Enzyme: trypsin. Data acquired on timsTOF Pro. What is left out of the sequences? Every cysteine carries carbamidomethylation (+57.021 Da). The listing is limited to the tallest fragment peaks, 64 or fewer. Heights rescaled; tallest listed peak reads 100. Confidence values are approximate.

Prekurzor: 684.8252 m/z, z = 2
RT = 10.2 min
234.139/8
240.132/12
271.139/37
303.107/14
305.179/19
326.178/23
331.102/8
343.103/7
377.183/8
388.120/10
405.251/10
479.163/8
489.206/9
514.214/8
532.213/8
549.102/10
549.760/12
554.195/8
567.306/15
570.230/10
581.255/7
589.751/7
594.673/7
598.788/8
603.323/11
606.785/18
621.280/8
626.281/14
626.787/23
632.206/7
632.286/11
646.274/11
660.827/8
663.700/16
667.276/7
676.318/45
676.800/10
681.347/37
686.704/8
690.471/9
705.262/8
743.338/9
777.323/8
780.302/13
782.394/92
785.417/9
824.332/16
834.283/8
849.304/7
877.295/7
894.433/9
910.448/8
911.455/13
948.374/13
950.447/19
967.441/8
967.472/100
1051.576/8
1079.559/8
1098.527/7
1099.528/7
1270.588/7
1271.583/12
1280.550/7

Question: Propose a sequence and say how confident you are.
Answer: VGNMGQTNYVASK
Confidence: 99%

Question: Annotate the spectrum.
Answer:
967.472 → y9
782.394 → y7
676.318 → precursor-NH3²⁺
681.347 → y6
271.139 → b3
305.179 → y3
950.447 → y9-NH3
606.785 → y11²⁺
567.306 → y5
303.107 → GNM internal
626.281 → y12-H2O²⁺
948.374 → b9-NH3
549.760 → y10²⁺
570.230 → b6-NH3
910.448 → y8
234.139 → y2

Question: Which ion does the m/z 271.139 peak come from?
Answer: m/z 271.139 = b3; the first 3 residues (VGN), charge 1+.

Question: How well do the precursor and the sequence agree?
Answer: Theoretical m/z = 684.8325, thus error = -10.6 ppm.

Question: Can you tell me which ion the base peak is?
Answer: m/z 967.472 represents y9, namely the last 9 residues (GQTNYVASK), charge 1+.